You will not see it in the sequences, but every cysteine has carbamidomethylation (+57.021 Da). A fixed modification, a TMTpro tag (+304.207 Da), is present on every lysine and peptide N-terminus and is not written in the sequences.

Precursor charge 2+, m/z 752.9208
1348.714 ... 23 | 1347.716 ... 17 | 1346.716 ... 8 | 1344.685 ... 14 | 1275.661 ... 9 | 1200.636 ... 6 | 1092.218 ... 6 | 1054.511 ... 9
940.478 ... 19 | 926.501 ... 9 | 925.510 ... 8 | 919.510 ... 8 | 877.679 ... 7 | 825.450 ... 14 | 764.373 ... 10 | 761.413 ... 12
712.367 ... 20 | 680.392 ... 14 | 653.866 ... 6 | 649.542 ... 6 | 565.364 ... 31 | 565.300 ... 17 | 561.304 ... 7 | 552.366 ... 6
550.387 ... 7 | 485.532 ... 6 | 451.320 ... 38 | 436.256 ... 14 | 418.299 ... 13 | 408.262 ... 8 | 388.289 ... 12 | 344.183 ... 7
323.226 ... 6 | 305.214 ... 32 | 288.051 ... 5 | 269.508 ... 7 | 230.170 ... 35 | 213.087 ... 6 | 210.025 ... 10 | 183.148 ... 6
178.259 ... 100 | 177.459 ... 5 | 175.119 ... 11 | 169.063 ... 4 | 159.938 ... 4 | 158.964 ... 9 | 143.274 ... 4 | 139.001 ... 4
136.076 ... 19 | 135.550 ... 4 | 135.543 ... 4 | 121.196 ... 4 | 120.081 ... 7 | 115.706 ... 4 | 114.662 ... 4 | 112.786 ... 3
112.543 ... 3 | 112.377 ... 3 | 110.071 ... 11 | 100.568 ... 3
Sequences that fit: {"MEFIDNK": "99%"}
Mods: only the fixed ones; Error: +1.2 ppm; Matched intensity: 30%; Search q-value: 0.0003; Protein: Serum response factor (Srf, Q9JM73); Residues: 144-150; Organism: Mus musculus; Measured neutral mass: 1503.827 Da
Peak labels: 451.320 -> y1, 565.364 -> y2, 680.392 -> y3, 436.256 -> b1, 565.300 -> b2, 712.367 -> b3, 825.450 -> b4, 940.478 -> b5, 408.262 -> a1, 120.081 -> Imm-F, 305.214 -> cleaved tag

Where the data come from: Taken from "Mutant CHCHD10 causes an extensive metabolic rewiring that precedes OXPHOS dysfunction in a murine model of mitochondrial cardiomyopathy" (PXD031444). The sample comes from Mus musculus. Sample details: material: heart. The digestion used trypsin. Note that the data were acquired on Orbitrap Fusion Lumos with HCD fragmentation.